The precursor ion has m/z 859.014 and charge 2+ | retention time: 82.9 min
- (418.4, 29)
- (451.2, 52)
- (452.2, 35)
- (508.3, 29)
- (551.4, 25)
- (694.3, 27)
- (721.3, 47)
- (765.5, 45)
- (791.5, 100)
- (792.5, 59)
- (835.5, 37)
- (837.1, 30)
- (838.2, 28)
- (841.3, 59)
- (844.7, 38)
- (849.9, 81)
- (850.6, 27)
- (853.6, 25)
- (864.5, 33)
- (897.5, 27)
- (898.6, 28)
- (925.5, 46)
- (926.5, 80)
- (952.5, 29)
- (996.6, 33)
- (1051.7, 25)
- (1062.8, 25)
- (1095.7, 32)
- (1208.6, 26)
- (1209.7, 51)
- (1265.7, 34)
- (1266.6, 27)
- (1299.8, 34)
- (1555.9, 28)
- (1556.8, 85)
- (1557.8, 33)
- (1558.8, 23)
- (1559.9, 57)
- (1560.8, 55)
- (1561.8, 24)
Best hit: [TMTpro]-FVN[Deamidated]VVPTFGK[TMTpro] [0.98]
Modified residues: a TMTpro tag on the N-terminus, deamidation on N3 and a TMTpro tag on K10
Formula: C70[13C]14H131N13[15N]4O20
Theoretical neutral mass: 1716.0107 Da
Matched intensity: 30%
Bonds covered: 8 of 9
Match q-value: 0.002
Observed mass: 1716.013 Da
Matched peaks: precursor-H2O++ at 849.9, y1+ at 451.2, b8+ at 1209.7, b4+ at 765.5, y9+ at 1265.7, b5+ at 864.5, y2+ at 508.3, y5-H2O++ at 418.4, y6+ at 952.5, y5+ at 853.6, y7+ at 1051.7, b7+ at 1062.8, b2+ at 551.4

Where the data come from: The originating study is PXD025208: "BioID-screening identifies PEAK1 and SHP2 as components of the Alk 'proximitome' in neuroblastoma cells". Sample: Homo sapiens. Proteins were subjected to digestion with trypsin. The fragmentation method was CID, and the measurements were made on Orbitrap Fusion Lumos. The fragment scans are low resolution (about ±0.5 m/z).